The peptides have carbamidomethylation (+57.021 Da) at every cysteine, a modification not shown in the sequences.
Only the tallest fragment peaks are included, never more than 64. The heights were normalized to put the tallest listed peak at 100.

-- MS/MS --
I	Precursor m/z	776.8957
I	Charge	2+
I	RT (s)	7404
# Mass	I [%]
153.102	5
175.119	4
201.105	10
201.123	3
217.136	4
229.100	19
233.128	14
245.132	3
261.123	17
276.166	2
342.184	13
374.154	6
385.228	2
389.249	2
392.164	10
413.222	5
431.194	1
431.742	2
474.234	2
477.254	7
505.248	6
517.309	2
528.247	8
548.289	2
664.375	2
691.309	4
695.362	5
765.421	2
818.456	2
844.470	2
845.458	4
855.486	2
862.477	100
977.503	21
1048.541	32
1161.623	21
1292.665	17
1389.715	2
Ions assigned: 175.119 -> y1 +R, 276.166 -> y2 +T, 389.249 -> y3 +L, 517.309 -> y4 +Q, 664.375 -> y5 +F, 765.421 -> y6 +T, 862.477 -> y7 +P, 431.742 -> y7^2, 977.503 -> y8 +D, 1048.541 -> y9 +A, 1161.623 -> y10 +L, 1292.665 -> y11 +M, 1389.715 -> y12 +P, 695.362 -> y12^2, 261.123 -> b2 +YP, 392.164 -> b3 +M, 505.248 -> b4 +L, 691.309 -> b6 +AD, 844.470 -> y7-18, 374.154 -> b3-18, 233.128 -> a2, 477.254 -> a4, 201.105 -> internal-PM-28, 217.136 -> internal-ML-28, 229.100 -> internal-PM, 245.132 -> internal-ML, 342.184 -> internal-PML, 413.222 -> internal-PMLA, 431.194 -> internal-MLAD, 474.234 -> internal-PTFQ, 528.247 -> internal-PMLAD
Likeliest peptide: YPMLADPTFQLTR
Estimated confidence: very strong
Calculated mass: 1551.7755 Da
Precursor mass error: +0.8 ppm
Bonds covered: 12 of 12

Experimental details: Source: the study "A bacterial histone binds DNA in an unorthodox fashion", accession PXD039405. Sample conditions: organism: Bdellovibrio bacteriovorus; material: cells; extract: whole cell extract; method: Q Exactive, HCD, 120 min gradient. Cleavage enzyme: trypsin. Fragmentation by HCD.